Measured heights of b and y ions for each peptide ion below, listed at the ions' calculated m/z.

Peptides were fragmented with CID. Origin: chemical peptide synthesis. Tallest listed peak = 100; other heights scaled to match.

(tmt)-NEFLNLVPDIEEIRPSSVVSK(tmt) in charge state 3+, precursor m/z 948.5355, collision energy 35
344.213	4	b1
374.742	1	y5^2+
376.276	6	y1
463.308	7	y2
466.784	1	y7^2+
473.256	17	b2
544.835	2	y8^2+
562.376	4	y3
601.377	41	y9^2+
620.324	18	b3
661.445	2	y4
665.898	18	y10^2+
730.420	3	y11^2+
733.408	13	b4
748.477	4	y5
786.962	100	y12^2+
835.509	3	y6
844.475	8	y13^2+
847.451	22	b5
893.001	71	y14^2+
932.561	27	y7
956.523	2	b14^2+
960.535	20	b6
999.078	10	y16^2+
1048.565	4	b16^2+
1056.099	21	y17^2+
1059.604	44	b7
1088.662	3	y8
1112.641	19	y18^2+
1141.615	3	b18^2+
1186.175	21	y19^2+
1191.149	4	b19^2+
1201.747	2	y9
1234.665	6	b20^2+
1250.697	8	y20^2+
1271.683	20	b9
1384.767	1	b10
1513.810	3	b11
1572.916	1	y12
1642.853	5	b12
1784.996	9	y14

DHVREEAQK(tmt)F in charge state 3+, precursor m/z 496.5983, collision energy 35
166.086	5	y1
253.093	26	b2
254.635	2	b4^2+
319.156	3	b5^2+
326.205	3	y3^2+
352.162	9	b3
361.724	3	y4^2+
383.678	10	b6^2+
419.196	26	b7^2+
426.245	7	y5^2+
483.225	31	b8^2+
523.344	31	y2
568.817	36	y7^2+
618.351	100	y8^2+
637.305	2	b5
651.403	12	y3
661.854	10	b9^2+
722.440	5	y4
766.348	3	b6
837.385	9	b7

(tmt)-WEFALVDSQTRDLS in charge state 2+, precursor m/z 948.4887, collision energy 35
416.250	11	b1
490.262	3	y4
545.292	24	b2
591.310	3	y5
692.361	18	b3
719.368	8	y6
763.398	26	b4
781.912	5	b11^2+
806.400	100	y7
839.425	89	b12^2+
876.482	32	b5
895.967	63	b13^2+
921.427	37	y8
975.550	18	b6
1020.496	11	y9
1090.577	79	b7
1133.580	13	y10
1177.609	5	b8
1204.617	11	y11
1305.668	3	b9
1351.685	18	y12
1480.728	8	y13

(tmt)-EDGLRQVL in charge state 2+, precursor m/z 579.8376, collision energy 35
231.170	2	y2
359.229	12	y3
400.735	39	y7^2+
464.756	40	b6^2+
474.240	100	b2
514.290	57	b7^2+
515.330	22	y4
531.261	10	b3
628.414	2	y5
644.345	19	b4
685.436	91	y6
800.446	20	b5

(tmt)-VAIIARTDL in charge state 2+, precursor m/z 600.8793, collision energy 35
329.239	9	b1
400.276	7	b2
427.295	11	b6^2+
477.819	7	b7^2+
504.278	1	y4
513.360	13	b3
535.332	100	b8^2+
575.315	3	y5
626.444	11	b4
688.399	7	y6
697.481	7	b5
801.483	7	y7
872.520	24	y8

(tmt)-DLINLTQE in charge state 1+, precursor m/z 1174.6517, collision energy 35
345.197	16	b1
458.281	37	b2
571.365	56	b3
685.408	100	b4
798.492	98	b5
830.462	2	y7
899.540	59	b6
1027.599	57	b7

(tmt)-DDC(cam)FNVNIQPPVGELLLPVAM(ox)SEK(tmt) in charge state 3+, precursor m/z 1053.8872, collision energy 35
376.276	2	y1
503.776	10	y7^2+
505.318	4	y2
560.318	3	y8^2+
592.350	4	y3
739.386	4	y4
767.323	2	b4
810.423	6	y5
881.366	8	b5
909.491	2	y6
913.021	91	y15^2+
977.050	10	y16^2+
980.435	15	b6
1006.544	100	y7
1033.592	2	y17^2+
1090.614	4	y18^2+
1094.477	5	b7
1119.628	18	y8
1207.562	22	b8
1232.712	5	y9
1335.620	92	b9
1345.796	2	y10
1531.860	2	y12
1628.794	3	b12
1630.929	1	y13
1825.034	2	y15

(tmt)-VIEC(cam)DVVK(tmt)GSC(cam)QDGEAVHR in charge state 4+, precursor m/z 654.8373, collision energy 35
241.645	3	y4^2+
306.167	1	y5^2+
312.178	11	y2
329.239	4	b1
334.677	12	y6^2+
386.837	3	y10^3+
392.191	5	y7^2+
411.246	12	y3
442.323	15	b2
456.220	5	y8^2+
482.283	23	y4
524.930	6	y12^3+
536.235	7	y9^2+
557.953	9	y13^3+
571.365	19	b3
579.751	17	y10^2+
590.975	34	y14^3+
608.262	23	y11^2+
611.326	27	y5
629.318	65	y15^3+
668.347	31	y6
682.661	7	y16^3+
701.412	100	b8^2+
725.676	5	y17^3+
729.923	32	b9^2+
731.396	10	b4
763.370	7	y18^3+
773.439	32	b10^2+
783.374	31	y7
786.891	47	y12^2+
814.743	24	b18^3+
836.425	49	y13^2+
846.423	48	b5
853.455	8	b11^2+
885.960	10	y14^2+
911.433	12	y8
917.484	12	b12^2+
943.473	4	y15^2+
945.491	23	b6
974.997	23	b13^2+
1003.508	4	b14^2+
1023.488	3	y16^2+
1044.560	4	b7
1068.029	6	b15^2+
1071.464	5	y9
1103.548	5	b16^2+
1153.082	4	b17^2+
1158.496	1	y10
1215.517	8	y11

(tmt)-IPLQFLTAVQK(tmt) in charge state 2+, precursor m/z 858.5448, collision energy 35
376.276	25	y1
440.307	3	b2
504.334	48	y2
553.391	9	b3
582.353	2	y8^2+
603.403	46	y3
674.440	40	y4
681.450	21	b4
687.421	6	y10^2+
775.488	57	y5
828.518	13	b5
888.572	42	y6
941.602	20	b6
1035.640	50	y7
1042.650	14	b7
1113.687	14	b8
1163.699	18	y8
1212.755	21	b9
1276.783	6	y9
1340.814	10	b10
1373.835	100	y10

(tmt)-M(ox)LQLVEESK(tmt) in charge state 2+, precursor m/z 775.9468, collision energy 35
376.276	27	y1
377.206	34	b1
463.308	100	y2
490.290	22	b2
587.848	3	y8^2+
592.350	69	y3
618.348	34	b3
721.393	91	y4
731.432	43	b4
820.461	68	y5
830.501	49	b5
933.545	60	y6
959.543	35	b6
1061.604	40	y7
1088.586	42	b7
1174.688	54	y8
1175.618	38	b8

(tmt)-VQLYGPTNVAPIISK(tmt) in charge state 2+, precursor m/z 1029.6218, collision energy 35
329.239	19	b1
376.276	14	y1
457.297	35	b2
463.308	25	y2
570.381	39	b3
576.392	20	y3
586.366	2	y9^2+
689.476	4	y4
733.445	51	b4
786.529	100	y5
790.466	35	b5
801.477	2	y13^2+
857.566	52	y6
865.506	2	y14^2+
956.634	12	y7
988.567	5	b7
1070.677	10	y8
1102.609	21	b8
1171.725	3	y9
1201.678	35	b9
1268.778	28	y10
1272.715	64	b10
1325.799	65	y11
1369.768	3	b11
1482.852	12	b12
1488.862	26	y12
1595.936	10	b13
1601.946	10	y13
1682.968	7	b14
1730.005	10	y14